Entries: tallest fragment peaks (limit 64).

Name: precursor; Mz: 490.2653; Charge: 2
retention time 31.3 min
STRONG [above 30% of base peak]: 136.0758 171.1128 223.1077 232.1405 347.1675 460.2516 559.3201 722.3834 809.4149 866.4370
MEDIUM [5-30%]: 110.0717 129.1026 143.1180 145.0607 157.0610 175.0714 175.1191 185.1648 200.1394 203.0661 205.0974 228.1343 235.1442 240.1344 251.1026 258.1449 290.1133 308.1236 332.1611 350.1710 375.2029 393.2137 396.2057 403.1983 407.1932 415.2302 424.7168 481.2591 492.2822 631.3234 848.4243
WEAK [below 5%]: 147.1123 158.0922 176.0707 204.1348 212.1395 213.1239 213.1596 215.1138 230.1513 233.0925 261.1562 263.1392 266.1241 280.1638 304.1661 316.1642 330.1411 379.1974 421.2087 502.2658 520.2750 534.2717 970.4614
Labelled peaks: {"y(1)": 175.1191, "y(2)": 232.1405, "y(3)": 347.1675, "y(4)": 460.2516, "y(5)": 559.3201, "y(5)^2": 280.1638, "y(6)": 722.3834, "y(7)": 809.4149, "y(8)": 866.4370, "b(2)": 171.1128, "b(3)": 258.1449, "b(4)": 421.2087, "b(5)": 520.2750, "y(1)-NH3": 158.0922, "y(2)-NH3": 215.1138, "y(3)-NH3": 330.1411, "y(7)-H2O^2": 396.2057, "y(8)-H2O": 848.4243, "y(8)-H2O^2": 424.7168, "b(3)-H2O": 240.1344, "b(4)-H2O": 403.1983, "b(5)-H2O": 502.2658, "a(2)": 143.1180, "a(3)": 230.1513, "a(4)": 393.2137, "a(5)": 492.2822, "p-H2O^2": 481.2591, "internal-GS": 145.0607, "internal-VI-CO": 185.1648, "internal-VI": 213.1596, "internal-SY-CO": 223.1077, "internal-SY-H2O": 233.0925, "internal-YV-CO": 235.1442, "internal-SY": 251.1026, "internal-YV": 263.1392, "internal-GSY-H2O": 290.1133, "internal-GSY": 308.1236, "internal-SYV-H2O": 332.1611, "internal-SYV": 350.1710, "internal-GSYV": 407.1932, "Imm-Y": 136.0758}
Potential peptides: {"LGSYVIN[Deamidated]GR": 0.99}
Modified residues: deamidation on N7
Elemental formula: C43H70N12O14
Backbone bonds with an ion: 8 of 8
Protein match: Prolyl hydroxylase EGLN2 (EGLN2, Q96KS0)
Residues: 271-279
Precursor neutral mass: 978.516 Da
Residues whose order the peaks leave open: none

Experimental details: Species of origin: Homo sapiens. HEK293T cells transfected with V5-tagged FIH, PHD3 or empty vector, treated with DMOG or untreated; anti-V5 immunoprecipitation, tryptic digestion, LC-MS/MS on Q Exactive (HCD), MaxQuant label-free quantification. Enzymatic digestion was performed using trypsin. The fragments were produced by HCD.